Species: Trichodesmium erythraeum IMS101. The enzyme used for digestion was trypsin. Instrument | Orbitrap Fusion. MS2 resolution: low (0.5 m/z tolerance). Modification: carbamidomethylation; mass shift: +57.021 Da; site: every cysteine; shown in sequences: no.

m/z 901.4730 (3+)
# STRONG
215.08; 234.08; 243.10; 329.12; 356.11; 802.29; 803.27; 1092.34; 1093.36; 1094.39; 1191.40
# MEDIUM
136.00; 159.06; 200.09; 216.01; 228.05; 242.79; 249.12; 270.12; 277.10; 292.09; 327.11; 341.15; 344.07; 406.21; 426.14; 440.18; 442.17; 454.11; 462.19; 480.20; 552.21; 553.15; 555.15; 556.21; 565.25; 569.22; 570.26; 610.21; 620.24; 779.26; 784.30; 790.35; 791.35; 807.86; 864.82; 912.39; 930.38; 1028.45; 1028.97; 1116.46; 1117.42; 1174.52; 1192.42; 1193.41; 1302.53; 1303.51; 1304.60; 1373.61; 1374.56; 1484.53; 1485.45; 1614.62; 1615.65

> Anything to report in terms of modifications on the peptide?
No modification to report.

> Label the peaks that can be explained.
y(7)	802.29
y(19)^2	1092.34
b(2)	243.10
y(7) M+1	803.27
a(2)	215.08
y(2)	234.08
b(3)	356.11
y(11)	1302.53
y(12)	1373.61
y(12) M+1	1374.56
imm(Y)	136.00
y(7)-H2O	784.30
y(4)	462.19
y(9)	1116.46
y(11) M+1	1303.51
y(8)	930.38
y(14)^2	807.86
y(14)	1614.62
y(15)^2	864.82
y(18)^2	1028.97
y(20)^2	1174.52
imm(W)	159.06

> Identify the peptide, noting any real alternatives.
LELYQTNLLLQAGEWKPQDLDSK, probability 99%

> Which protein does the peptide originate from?
Abortive infection protein (Tery_2182, Q113B1), residues 36 to 58.

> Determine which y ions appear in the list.
y2, y4, y7, y8, y9, y11, y12, y14, y15, y18, y19 and y20.

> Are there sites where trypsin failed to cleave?
No missed sites.